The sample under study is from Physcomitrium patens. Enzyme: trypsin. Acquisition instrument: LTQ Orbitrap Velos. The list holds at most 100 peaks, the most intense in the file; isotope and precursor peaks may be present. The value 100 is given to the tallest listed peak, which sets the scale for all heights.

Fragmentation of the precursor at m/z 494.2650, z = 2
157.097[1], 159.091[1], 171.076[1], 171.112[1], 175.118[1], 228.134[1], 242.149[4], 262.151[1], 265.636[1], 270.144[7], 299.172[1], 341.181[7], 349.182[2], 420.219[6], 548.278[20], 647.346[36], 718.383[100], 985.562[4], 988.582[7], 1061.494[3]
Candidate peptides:
* [Acetyl]-AGVAVQASSR	very high
Modified residues: acetylation on the N-terminus
Calculated mass: 986.5145 Da
Intensity explained: 93%
Bonds covered: 8 of 9
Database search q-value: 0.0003
Protein match: V-type proton ATPase subunit F (LOC112283129, A9RKS6)
Location: 2-11
Species: Physcomitrium patens
Measured neutral mass: 986.515 Da
Order not fixed by the main ion series: A1-G2
What each peak is: int GV 157.097, b2 171.076, int VA 171.112, y1 175.118, int VQ 228.134, a3 242.149, y2 262.151, y5-H2O++ 265.636, b3 270.144, int AVQ 299.172, b4 341.181, y3 349.182, y4 420.219, y5 548.278, y6 647.346, y7 718.383